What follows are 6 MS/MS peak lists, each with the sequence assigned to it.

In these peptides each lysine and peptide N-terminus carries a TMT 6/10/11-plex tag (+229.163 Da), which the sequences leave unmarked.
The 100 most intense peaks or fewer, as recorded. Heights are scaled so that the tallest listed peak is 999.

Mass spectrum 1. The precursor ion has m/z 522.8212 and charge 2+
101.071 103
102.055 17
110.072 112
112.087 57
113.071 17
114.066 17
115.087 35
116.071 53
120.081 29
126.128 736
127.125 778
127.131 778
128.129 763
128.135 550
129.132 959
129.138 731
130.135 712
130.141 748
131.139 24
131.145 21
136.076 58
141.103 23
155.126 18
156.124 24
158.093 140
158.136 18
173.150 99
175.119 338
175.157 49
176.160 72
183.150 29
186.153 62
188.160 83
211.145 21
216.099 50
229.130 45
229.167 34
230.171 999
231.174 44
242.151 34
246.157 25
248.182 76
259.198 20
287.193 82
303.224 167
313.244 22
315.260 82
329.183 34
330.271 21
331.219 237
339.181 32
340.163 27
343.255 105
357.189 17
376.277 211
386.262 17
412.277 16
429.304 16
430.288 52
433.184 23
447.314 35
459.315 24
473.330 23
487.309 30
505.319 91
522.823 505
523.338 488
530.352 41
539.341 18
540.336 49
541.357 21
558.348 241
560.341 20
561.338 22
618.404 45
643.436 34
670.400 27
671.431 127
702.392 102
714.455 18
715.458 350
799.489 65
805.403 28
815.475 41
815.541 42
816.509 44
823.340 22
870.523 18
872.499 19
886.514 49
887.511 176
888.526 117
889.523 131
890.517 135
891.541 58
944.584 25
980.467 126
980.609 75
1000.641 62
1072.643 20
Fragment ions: 175.119 y1, 246.157 y2, 702.392 y6, 343.255 b1, 430.288 b2, 558.348 b3, 671.431 b4, 799.489 b5, 870.523 b6, 158.093 y1-NH3, 229.130 y2-NH3, 357.189 y3-NH3, 412.277 b2-H2O, 540.336 b3-H2O, 315.260 a1, 530.352 a3, 643.436 a4, 522.823 parent(2+), 329.183 internal SQL, 101.071 imm Q, 112.087 imm R-NH3, 230.171 tag ion, 126.128 reporter, 127.125 reporter, 127.131 reporter, 128.129 reporter, 128.135 reporter, 129.132 reporter, 129.138 reporter, 130.135 reporter, 130.141 reporter, 131.139 reporter, 131.145 reporter, 231.174 tag ion+i
Likeliest peptide: LSQLQAR (probable)
Species: Homo sapiens

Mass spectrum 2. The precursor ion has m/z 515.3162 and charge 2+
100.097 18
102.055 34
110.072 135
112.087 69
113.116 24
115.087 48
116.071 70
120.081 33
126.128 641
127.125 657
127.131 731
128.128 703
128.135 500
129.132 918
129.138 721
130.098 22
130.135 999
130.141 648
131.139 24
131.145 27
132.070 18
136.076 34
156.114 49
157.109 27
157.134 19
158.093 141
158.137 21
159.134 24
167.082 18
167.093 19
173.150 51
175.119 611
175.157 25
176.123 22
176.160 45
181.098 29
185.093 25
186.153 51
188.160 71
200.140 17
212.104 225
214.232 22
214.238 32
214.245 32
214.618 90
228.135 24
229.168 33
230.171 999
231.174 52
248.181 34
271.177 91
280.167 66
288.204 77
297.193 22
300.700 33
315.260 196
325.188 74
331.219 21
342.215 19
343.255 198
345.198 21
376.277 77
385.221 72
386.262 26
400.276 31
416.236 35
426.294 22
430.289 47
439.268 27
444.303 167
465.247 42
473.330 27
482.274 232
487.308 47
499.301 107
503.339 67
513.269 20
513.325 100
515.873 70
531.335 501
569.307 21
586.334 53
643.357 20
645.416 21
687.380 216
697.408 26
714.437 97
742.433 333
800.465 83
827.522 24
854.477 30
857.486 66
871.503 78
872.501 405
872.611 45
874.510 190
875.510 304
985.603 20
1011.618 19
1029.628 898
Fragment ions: 175.119 y1, 288.204 y2, 499.301 y4, 586.334 y5, 687.380 y6, 343.255 b1, 444.303 b2, 531.335 b3, 742.433 b5, 157.109 y1-H2O, 158.093 y1-NH3, 271.177 y2-NH3, 385.221 y3-NH3, 482.274 y4-NH3, 569.307 y5-NH3, 426.294 b2-H2O, 513.325 b3-H2O, 315.260 a1, 503.339 a3, 714.437 a5, 1029.628 parent, 325.188 internal PNI, 112.087 imm R-NH3, 230.171 tag ion, 126.128 reporter, 127.125 reporter, 127.131 reporter, 128.128 reporter, 128.135 reporter, 129.132 reporter, 129.138 reporter, 130.135 reporter, 130.141 reporter, 131.139 reporter, 131.145 reporter, 176.123 y1+i, 231.174 tag ion+i
Likeliest peptide: ITSPNIR (probable)
Species: Homo sapiens

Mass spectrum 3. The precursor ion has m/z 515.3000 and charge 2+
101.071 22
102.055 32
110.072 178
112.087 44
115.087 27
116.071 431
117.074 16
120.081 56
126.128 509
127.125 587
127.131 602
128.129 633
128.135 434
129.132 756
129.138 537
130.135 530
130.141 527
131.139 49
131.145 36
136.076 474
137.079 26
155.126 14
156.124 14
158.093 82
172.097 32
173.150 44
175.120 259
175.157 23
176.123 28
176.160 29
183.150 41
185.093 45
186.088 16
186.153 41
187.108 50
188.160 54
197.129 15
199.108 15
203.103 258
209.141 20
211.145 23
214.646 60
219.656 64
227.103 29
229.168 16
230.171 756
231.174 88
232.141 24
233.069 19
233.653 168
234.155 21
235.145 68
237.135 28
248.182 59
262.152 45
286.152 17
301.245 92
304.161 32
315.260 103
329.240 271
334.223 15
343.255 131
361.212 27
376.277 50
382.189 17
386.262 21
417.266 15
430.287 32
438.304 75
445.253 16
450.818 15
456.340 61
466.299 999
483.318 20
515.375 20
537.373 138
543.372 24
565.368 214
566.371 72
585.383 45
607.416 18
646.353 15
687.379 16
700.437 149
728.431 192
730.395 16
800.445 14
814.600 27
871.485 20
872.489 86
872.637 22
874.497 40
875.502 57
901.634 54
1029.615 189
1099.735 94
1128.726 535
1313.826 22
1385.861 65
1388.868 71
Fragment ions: 116.071 y1, 203.103 y2, 329.240 b1, 466.299 b2, 565.368 b3, 728.431 b4, 185.093 y2-H2O, 301.245 a1, 438.304 a2, 537.373 a3, 700.437 a4, 187.108 internal VS, 209.141 internal HV-CO, 237.135 internal HV, 110.072 imm H, 136.076 imm Y, 230.171 tag ion, 126.128 reporter, 127.125 reporter, 127.131 reporter, 128.129 reporter, 128.135 reporter, 129.132 reporter, 129.138 reporter, 130.135 reporter, 130.141 reporter, 131.139 reporter, 131.145 reporter, 117.074 y1+i, 137.079 imm Y+i, 231.174 tag ion+i, 566.371 b3+i
Likeliest peptide: VHVYVSP (probable)
Species: Homo sapiens

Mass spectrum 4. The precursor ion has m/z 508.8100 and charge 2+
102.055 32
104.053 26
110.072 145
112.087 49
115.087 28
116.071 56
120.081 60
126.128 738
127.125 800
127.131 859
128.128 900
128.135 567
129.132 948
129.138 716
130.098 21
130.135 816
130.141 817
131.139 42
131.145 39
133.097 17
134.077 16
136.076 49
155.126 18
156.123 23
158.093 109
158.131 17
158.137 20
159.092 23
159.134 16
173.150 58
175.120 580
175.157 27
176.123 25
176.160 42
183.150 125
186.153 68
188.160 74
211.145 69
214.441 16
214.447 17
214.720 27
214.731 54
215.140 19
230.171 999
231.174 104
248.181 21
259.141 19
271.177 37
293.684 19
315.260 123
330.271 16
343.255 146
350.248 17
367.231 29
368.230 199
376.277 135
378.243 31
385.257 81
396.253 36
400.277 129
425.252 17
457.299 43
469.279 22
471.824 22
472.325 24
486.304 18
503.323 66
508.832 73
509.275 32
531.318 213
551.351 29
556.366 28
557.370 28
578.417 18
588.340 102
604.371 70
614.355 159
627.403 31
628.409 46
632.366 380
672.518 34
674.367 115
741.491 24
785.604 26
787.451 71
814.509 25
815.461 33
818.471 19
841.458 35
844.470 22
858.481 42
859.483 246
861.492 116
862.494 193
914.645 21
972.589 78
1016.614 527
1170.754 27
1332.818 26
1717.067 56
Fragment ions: 175.120 y1, 385.257 y3, 486.304 y4, 674.367 y6, 343.255 b1, 400.277 b2, 531.318 b3, 632.366 b4, 158.093 y1-NH3, 271.177 y2-NH3, 368.230 y3-NH3, 469.279 y4-NH3, 614.355 b4-H2O, 315.260 a1, 503.323 a3, 604.371 a4, 1016.614 parent, 104.053 imm M, 112.087 imm R-NH3, 230.171 tag ion, 126.128 reporter, 127.125 reporter, 127.131 reporter, 128.128 reporter, 128.135 reporter, 129.132 reporter, 129.138 reporter, 130.135 reporter, 130.141 reporter, 131.139 reporter, 131.145 reporter, 176.123 y1+i, 231.174 tag ion+i
Likeliest peptide: LGMTPIR (probable)
Species: Homo sapiens

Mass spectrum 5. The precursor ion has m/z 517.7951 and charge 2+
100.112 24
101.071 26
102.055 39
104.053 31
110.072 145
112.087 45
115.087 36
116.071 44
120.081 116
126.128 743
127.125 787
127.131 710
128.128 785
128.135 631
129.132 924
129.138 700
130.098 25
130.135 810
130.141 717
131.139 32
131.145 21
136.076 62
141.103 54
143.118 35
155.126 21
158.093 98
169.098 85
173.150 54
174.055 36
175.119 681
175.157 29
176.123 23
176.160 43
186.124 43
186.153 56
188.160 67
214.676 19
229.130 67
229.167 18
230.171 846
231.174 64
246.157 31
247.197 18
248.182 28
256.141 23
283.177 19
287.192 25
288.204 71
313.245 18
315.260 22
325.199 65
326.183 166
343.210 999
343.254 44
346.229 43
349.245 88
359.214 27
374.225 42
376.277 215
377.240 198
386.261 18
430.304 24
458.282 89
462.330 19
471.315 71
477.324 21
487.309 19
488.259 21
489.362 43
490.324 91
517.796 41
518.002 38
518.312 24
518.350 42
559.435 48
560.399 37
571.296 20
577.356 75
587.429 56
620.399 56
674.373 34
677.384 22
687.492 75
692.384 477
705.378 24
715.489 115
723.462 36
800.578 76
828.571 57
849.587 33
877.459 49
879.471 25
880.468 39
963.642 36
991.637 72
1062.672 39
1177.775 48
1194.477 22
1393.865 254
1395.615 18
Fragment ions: 175.119 y1, 246.157 y2, 343.210 y3, 377.240 b1, 490.324 b2, 577.356 b3, 692.384 b4, 158.093 y1-NH3, 229.130 y2-NH3, 325.199 y3-H2O, 326.183 y3-NH3, 674.373 b4-H2O, 349.245 a1, 462.330 a2, 517.796 parent(2+), 141.103 internal PA-CO, 169.098 internal PA, 112.087 imm R-NH3, 120.081 imm F, 230.171 tag ion, 126.128 reporter, 127.125 reporter, 127.131 reporter, 128.128 reporter, 128.135 reporter, 129.132 reporter, 129.138 reporter, 130.135 reporter, 130.141 reporter, 131.139 reporter, 131.145 reporter, 176.123 y1+i, 231.174 tag ion+i
Likeliest peptide: FLSDPAR (probable)
Species: Homo sapiens

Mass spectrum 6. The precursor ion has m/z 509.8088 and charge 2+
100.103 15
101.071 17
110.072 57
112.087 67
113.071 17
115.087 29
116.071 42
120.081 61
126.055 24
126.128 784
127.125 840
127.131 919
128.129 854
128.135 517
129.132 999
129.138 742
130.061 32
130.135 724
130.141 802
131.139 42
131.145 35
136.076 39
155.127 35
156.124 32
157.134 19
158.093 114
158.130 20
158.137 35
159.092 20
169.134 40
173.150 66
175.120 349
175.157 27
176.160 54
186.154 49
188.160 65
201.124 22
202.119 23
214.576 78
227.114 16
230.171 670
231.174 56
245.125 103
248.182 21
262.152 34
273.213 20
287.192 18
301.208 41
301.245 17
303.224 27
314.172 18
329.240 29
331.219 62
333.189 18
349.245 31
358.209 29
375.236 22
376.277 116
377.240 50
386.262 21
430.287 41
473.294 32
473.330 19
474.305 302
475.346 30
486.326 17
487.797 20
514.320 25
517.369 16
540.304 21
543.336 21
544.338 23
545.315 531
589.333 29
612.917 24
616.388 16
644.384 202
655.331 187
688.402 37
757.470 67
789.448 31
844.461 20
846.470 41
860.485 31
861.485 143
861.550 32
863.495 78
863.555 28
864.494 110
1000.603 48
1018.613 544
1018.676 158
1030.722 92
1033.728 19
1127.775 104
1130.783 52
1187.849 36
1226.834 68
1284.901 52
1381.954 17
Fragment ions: 175.120 y1, 262.152 y2, 375.236 y3, 474.305 y4, 589.333 y5, 688.402 y6, 331.219 b1, 430.287 b2, 545.315 b3, 644.384 b4, 757.470 b5, 158.093 y1-NH3, 245.125 y2-NH3, 358.209 y3-NH3, 303.224 a1, 616.388 a4, 1018.613 parent, 314.172 internal VDV, 112.087 imm R-NH3, 230.171 tag ion, 126.128 reporter, 127.125 reporter, 127.131 reporter, 128.129 reporter, 128.135 reporter, 129.132 reporter, 129.138 reporter, 130.135 reporter, 130.141 reporter, 131.139 reporter, 131.145 reporter, 231.174 tag ion+i
Likeliest peptide: TVDVLSR (confident)
Species: Homo sapiens

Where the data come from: The sample is from Homo sapiens. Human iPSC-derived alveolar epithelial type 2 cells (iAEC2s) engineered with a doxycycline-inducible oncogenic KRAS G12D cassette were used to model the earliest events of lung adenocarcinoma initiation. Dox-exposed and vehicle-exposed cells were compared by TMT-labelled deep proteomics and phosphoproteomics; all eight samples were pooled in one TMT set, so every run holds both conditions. Recorded for this sample: strain: iPSC line with NKX2-1 GFP and SFTPC tdTomato reporters; material: iPSC-derived alveolar epithelial type 2 cells; genotype: doxycycline-inducible KRAS G12D in AAVS1; extract: whole proteome; tmt mix: doxycycline vs vehicle. The digesting enzyme was trypsin. Source instrument: Q Exactive HF-X. Note that fragments of known charge are reported as if singly charged.